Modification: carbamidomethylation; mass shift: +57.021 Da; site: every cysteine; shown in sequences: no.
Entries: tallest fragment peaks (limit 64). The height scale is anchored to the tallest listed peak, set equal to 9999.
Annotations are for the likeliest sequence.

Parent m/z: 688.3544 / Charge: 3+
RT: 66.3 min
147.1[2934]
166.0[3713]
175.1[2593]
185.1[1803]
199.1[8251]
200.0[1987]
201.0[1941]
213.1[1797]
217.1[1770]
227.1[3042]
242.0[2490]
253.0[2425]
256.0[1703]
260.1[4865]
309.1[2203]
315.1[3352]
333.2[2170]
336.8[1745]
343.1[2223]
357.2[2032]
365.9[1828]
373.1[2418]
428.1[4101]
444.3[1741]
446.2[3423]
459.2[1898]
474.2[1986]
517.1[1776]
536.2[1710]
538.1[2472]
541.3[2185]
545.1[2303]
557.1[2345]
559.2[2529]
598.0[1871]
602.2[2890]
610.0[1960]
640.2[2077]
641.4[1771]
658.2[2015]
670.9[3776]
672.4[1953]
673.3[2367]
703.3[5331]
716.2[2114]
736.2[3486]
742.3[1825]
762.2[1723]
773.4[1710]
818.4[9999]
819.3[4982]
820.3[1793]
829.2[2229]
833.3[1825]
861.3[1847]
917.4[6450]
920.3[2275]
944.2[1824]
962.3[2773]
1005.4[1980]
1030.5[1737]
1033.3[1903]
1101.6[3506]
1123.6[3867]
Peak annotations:
mz,ion
818.4,y8
199.1,a2
917.4,y9
703.3,y7
819.3,y8 13C
260.1,y2
1101.6,y11
227.1,b2
147.1,y1
602.2,y6
962.3,b9
559.2,b5
373.1,y3
673.3,b7
545.1,y5
541.3,b5-H2O
1033.3,b10
459.2,y9++
833.3,b8
517.1,b10++
444.3,y4
1030.5,y10
Candidate peptides:
- IIACTGGCEALVDTGTALIK 0.99
PTMs: only the fixed ones
Mass error: -1.2 ppm
Neutral mass: 2062.041 Da

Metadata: Proteolysis: trypsin. Fragmentation was carried out by HCD. The fragment scans are low resolution (about ±0.5 m/z).